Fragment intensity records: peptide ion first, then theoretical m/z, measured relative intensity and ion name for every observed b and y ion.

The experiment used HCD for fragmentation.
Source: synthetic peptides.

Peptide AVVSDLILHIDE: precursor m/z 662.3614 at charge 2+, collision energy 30
	148.060, 7 y1
	171.113, 100 b2
	263.087, 11 y2
	270.181, 23 b3
	357.213, 6 b4
	376.171, 2 y3
	472.240, 5 b5
	513.230, 49 y4
	585.324, 6 b6
	626.314, 36 y5
	698.408, 3 b7
	739.398, 23 y6
	852.483, 17 y7
	948.551, 5 b9
	967.509, 23 y8
	1054.542, 72 y9
	1061.635, 3 b10
	1153.610, 49 y10

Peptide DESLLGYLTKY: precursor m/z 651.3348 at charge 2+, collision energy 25
	182.081, 34 y1
	245.077, 39 b2
	310.176, 32 y2
	332.109, 28 b3
	411.224, 20 y3
	445.193, 20 b4
	524.308, 18 y4
	558.277, 30 b5
	560.798, 7 b10 2+
	615.298, 5 b6
	687.371, 12 y5
	744.393, 100 y6
	778.362, 15 b7
	857.477, 63 y7
	891.446, 14 b8
	970.561, 13 y8
	992.494, 20 b9
	1057.593, 44 y9
	1120.589, 6 b10

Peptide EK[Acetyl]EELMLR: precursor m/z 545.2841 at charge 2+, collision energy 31
	175.119, 21 y1
	288.203, 16 y2
	300.155, 16 b2
	419.243, 31 y3
	480.763, 9 y7 2+
	532.328, 32 y4
	661.370, 55 y5
	790.413, 100 y6